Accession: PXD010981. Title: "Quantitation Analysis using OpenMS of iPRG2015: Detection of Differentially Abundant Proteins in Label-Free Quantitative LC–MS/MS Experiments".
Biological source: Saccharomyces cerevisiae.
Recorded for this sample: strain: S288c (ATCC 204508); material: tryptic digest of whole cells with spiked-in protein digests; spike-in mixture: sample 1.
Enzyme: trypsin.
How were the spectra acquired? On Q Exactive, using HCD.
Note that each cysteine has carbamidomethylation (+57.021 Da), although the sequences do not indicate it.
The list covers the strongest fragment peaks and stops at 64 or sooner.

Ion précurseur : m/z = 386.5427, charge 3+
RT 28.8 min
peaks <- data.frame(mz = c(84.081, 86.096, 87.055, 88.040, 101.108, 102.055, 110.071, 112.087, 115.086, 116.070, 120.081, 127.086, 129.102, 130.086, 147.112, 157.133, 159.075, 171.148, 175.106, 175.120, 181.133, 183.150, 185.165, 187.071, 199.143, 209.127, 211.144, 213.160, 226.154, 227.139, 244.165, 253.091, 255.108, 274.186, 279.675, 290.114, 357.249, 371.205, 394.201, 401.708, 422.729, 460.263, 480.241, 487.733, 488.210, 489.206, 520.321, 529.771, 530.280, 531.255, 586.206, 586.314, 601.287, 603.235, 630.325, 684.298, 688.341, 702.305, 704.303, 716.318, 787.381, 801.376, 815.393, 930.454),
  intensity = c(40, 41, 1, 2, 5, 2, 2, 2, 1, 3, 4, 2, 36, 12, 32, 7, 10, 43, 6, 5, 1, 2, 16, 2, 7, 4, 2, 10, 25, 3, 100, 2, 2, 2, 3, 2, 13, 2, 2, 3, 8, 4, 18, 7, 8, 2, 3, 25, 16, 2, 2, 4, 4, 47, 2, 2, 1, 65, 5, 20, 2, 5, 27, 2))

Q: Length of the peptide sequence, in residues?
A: It contains 10 residues.

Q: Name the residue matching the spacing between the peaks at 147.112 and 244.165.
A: Observed difference: 97.053. Matching residue: proline (P). Residue mass: 97.053.

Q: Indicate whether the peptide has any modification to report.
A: None to report.

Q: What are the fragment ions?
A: y1 +K at 147.112, y2 +P at 244.165, y3 +I at 357.249, y6 +ESD at 688.341, y7 2+ +R at 422.729, y8 2+ +D at 480.241, y9 2+ +V at 529.771, b2 +VV at 199.143, b7 at 801.376, y1-H2O at 129.102, y1-NH3 at 130.086, y2-H2O at 226.154, y2-NH3 at 227.139, b2-H2O at 181.133, a2 at 171.148, IP-CO internal at 183.150, IP internal at 211.144, VDR internal at 371.205, DRES internal at 488.210, imm(K-NH3) at 84.081, imm(L/I) at 86.096, imm(D) at 88.040, imm(K) at 101.108, imm(E) at 102.055, imm(R-NH3) at 112.087

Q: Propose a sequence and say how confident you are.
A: VVDRESDIPK
Assignment confidence: very high, 99%
Next best: -

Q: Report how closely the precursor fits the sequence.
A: Theoretical m/z 386.5435; mass error -2.2 ppm.

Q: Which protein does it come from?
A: Proteasome subunit beta type-7 (PRE4, P30657), residues 191 to 200.

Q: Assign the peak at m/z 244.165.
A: The ion y2 accounts for m/z 244.165: the last 2 residues (PK), charge 1+.